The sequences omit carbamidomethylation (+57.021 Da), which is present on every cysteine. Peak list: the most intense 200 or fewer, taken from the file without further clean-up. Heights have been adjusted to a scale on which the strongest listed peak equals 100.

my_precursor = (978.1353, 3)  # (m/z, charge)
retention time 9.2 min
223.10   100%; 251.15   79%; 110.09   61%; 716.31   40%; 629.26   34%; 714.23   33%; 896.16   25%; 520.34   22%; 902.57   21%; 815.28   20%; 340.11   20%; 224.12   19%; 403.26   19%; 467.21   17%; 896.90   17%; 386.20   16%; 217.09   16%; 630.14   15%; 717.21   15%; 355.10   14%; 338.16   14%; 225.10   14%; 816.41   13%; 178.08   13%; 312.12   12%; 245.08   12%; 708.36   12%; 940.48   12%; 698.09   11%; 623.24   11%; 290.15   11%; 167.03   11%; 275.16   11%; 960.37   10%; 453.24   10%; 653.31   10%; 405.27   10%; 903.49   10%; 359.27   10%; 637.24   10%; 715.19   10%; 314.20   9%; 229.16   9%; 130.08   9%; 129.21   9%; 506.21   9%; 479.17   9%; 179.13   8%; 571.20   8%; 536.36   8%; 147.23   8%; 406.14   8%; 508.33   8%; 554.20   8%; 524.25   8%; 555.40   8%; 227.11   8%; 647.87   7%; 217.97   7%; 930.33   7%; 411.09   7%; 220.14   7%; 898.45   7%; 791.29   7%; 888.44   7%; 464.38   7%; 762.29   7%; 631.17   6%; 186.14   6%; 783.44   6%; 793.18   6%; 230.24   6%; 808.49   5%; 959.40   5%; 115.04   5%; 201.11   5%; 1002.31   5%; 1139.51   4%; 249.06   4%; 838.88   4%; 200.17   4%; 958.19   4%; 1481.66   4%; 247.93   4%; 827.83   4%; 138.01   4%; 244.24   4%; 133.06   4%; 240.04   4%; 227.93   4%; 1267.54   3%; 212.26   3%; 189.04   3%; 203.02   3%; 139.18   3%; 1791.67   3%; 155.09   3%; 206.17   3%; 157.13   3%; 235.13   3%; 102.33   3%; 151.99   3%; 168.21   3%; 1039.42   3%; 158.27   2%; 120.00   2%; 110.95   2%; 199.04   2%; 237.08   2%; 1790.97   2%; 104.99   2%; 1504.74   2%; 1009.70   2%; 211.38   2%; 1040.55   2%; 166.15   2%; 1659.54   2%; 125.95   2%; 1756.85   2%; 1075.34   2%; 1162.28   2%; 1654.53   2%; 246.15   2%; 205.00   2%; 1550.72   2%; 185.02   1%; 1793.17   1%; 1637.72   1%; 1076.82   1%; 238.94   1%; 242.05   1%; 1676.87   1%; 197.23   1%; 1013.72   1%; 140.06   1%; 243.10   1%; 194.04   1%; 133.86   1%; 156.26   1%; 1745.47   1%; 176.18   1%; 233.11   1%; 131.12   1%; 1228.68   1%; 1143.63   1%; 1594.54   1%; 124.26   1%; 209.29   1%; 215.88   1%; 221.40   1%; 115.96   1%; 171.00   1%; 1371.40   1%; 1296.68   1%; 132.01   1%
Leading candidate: HISESCPFPSPGGQLAEVHSVSPEQGAK
Confidence: 0.99
Other possibilities: nothing close
Modified residues: only the fixed ones
Formula: C126H194N36O43S
Error: +0.7 ppm
Matched intensity: 51%
Backbone bonds with an ion: 17 of 27
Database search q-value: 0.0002
Order not fixed by the main ion series: H1-I2, F8-S10, P11-Q14, L15-A16, E17-V18, P23-E24, G26-A27
Annotation: 147.23 y1, 275.16 y3, 403.26 y4, 629.26 y6, 716.31 y7, 815.28 y8, 902.57 y9, 1039.42 y10, 520.34 y10²⁺, 1267.54 y12, 1790.97 y18, 896.16 y18²⁺, 708.36 y21³⁺, 251.15 b2, 338.16 b3, 467.21 b4, 554.20 b5, 714.23 b6, 1481.66 b14, 130.08 y1-NH3, 200.17 y2-H2O, 201.11 y2-NH3, 386.20 y4-NH3, 940.48 b8-H2O, 223.10 a2, 110.09 Imm-H, 120.00 Imm-F, 630.14 y6 isotope, 715.19 b6 isotope, 717.21 y7 isotope, 816.41 y8 isotope, 903.49 y9 isotope, 1040.55 y10 isotope

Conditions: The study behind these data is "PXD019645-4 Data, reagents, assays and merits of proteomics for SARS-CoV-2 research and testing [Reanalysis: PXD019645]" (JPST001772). enzyme=trypsin. Note that the instrument was Orbitrap Fusion Lumos. Fragment masses are of low resolution, good to about 0.5 m/z.